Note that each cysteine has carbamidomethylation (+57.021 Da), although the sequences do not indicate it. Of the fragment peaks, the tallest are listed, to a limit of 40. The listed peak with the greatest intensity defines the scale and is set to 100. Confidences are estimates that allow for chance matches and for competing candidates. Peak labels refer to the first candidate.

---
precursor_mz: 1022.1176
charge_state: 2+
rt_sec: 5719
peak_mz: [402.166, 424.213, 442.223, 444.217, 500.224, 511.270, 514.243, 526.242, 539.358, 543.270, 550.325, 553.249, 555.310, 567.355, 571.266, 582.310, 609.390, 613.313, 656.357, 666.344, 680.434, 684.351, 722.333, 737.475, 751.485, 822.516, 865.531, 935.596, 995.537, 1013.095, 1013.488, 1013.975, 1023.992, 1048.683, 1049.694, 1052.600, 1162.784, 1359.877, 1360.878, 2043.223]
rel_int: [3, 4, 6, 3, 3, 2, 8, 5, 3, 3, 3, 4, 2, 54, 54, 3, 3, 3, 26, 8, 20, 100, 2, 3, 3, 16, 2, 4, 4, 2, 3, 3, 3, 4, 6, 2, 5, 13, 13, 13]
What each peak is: 567.355 [y5], 680.434 [y6], 751.485 [y7], 822.516 [y8], 935.596 [y9], 1048.683 [y10], 1359.877 [y13], 865.531 [y17²⁺], 514.243 [b5], 571.266 [b6], 684.351 [b7], 995.537 [b10], 550.325 [y5-NH3], 553.249 [b6-H2O], 666.344 [b7-H2O], 543.270 [a6], 656.357 [a7], 1013.095 [parent-H2O²⁺], 609.390 [internal PTIIIA], 1360.878 [y13+i]
First choice: AIEEAGIPTIIIAALPPVVR [90%]
Monoisotopic mass: 2042.2140 Da | Precursor mass error: +3.3 ppm | Share of listed intensity explained: 82% | Cleavages seen: 10 of 19 | Observed mass: 2042.221 Da

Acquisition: Digestion of the proteins employed trypsin.